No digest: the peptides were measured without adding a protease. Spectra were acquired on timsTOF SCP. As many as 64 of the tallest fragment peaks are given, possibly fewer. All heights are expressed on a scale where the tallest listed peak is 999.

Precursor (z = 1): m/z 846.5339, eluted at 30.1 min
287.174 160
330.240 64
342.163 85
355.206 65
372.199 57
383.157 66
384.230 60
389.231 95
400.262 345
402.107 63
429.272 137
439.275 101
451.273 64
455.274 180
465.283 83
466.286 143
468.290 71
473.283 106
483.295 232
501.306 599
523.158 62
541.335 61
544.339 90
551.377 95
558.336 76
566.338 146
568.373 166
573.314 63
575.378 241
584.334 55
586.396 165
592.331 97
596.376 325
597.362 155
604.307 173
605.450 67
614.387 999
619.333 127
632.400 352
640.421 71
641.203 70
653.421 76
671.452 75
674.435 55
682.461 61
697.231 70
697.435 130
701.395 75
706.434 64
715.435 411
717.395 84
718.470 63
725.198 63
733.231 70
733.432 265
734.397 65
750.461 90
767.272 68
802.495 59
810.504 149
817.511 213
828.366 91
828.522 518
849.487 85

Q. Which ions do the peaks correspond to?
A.
  575.378 y5
  632.400 y6
  400.262 b4
  501.306 b5
  614.387 b6
  715.435 b7
  429.272 y4-H2O
  483.295 b5-H2O
  596.376 b6-H2O
  597.362 b6-NH3
  697.435 b7-H2O
  586.396 a6
  828.522 p-H2O
  287.174 TGK internal

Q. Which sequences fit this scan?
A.
1. LTGKTITL, probability 99%

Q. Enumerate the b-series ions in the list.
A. b4, b5, b6 and b7.

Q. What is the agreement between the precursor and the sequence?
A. Calc. m/z 846.5295, error +5.2 ppm.